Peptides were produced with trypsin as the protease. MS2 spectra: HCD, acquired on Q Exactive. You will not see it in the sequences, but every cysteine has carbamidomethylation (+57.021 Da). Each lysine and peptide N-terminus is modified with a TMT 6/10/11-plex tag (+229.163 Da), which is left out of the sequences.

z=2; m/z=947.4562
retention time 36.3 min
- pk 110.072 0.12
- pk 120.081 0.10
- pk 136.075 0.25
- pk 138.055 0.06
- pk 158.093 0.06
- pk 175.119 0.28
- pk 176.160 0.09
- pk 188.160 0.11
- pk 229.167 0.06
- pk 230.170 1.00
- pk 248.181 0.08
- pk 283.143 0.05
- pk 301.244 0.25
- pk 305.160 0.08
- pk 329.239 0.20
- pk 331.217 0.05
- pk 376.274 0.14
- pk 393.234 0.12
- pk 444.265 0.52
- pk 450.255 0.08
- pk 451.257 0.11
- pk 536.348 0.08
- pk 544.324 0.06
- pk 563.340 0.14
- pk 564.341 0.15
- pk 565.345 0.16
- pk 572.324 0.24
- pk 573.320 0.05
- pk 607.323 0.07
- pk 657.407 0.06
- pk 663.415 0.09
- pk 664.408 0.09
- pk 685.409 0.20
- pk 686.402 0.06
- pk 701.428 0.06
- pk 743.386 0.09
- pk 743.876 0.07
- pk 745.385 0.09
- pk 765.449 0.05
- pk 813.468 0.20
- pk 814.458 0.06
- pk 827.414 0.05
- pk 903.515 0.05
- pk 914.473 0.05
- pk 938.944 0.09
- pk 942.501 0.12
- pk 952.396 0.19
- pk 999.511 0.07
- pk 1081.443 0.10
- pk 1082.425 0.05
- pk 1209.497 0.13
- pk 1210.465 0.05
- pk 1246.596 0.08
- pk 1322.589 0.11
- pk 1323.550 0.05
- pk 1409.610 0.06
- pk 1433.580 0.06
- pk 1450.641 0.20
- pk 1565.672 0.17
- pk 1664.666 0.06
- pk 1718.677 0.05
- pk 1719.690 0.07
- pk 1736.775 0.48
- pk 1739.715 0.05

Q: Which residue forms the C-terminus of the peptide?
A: Arginine, R.

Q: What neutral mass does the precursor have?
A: Subtract 1.00728 from the m/z and multiply the result by 2: 1892.898 Da.

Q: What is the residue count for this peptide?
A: 13 residues in total.

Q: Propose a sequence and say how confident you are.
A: VDQLQEGCSYYFR
Confidence in the match: 99%

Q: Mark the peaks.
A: 120.08 [F immonium] | 136.08 [Y immonium] | 158.09 [y1-NH3] | 175.12 [y1] | 230.17 [intact tag] | 301.24 [a1] | 305.16 [y2-NH3] | 329.24 [b1] | 444.27 [b2] | 544.32 [a3] | 572.32 [b3] | 685.41 [b4] | 813.47 [b5] | 938.94 [precursor-NH3²⁺] | 942.50 [b6] | 952.40 [y7] | 1081.44 [y8] | 1209.50 [y9] | 1246.60 [b9] | 1322.59 [y10] | 1450.64 [y11] | 1565.67 [y12]

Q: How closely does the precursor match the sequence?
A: theoretical_mz=947.4538; error=+2.6 ppm.